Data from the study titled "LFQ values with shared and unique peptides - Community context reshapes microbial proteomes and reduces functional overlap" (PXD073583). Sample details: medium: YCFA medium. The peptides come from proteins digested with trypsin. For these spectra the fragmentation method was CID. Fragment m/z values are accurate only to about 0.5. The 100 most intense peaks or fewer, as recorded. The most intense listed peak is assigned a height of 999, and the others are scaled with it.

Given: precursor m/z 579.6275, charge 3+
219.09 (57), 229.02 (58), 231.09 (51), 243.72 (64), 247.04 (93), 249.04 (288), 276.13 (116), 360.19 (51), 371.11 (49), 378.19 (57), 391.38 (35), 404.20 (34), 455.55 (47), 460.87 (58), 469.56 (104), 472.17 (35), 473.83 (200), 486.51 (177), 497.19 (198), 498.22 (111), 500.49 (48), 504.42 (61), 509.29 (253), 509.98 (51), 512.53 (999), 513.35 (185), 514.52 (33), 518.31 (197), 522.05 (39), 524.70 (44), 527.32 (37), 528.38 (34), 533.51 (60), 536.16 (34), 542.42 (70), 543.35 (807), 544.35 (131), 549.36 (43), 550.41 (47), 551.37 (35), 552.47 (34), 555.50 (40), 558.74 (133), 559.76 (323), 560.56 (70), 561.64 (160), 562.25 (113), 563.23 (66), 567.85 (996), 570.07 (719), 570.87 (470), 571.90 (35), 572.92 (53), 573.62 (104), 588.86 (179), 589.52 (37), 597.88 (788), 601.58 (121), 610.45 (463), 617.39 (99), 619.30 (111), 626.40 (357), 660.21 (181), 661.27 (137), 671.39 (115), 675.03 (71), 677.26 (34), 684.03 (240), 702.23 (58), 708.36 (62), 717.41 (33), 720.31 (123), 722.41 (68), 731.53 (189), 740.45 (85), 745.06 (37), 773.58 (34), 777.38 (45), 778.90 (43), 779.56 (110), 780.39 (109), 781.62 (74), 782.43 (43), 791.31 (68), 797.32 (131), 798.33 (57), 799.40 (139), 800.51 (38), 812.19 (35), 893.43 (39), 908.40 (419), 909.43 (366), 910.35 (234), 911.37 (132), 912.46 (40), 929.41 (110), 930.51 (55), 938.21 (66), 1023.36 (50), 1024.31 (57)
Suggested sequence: ASVLM[Oxidation]TTAM[Oxidation]QQGPITR [secure, 99%]
Mods: oxidation on M5 and oxidation on M9
Chemical formula: C71H125N21O25S2
Mass error: +0.6 ppm
Intensity explained: 36%
Bonds covered: 11 of 15
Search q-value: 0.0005
From protein: DUF3160 domain-containing protein (SAMN02745229_03167, A0A1M6BJ46)
Location: 307-322
Protein's organism: Butyrivibrio fibrisolvens
Peak annotations: y2 (276.13); y8++ (473.83); y4 (486.51); y9++ (509.29); b5 (518.31); y5 (543.35); y5 13C (544.35); y10++ (559.76); b11-H2O++ (588.86); b11++ (597.88); y11++ (610.45); b12-H2O++ (617.39); b6 (619.30); b12++ (626.40); y6 (671.39); y12++ (684.03); b7 (720.31); b14++ or y13-H2O++ (731.53); y13++ (740.45); b8 (791.31); y7 (799.40); y7 13C (800.51)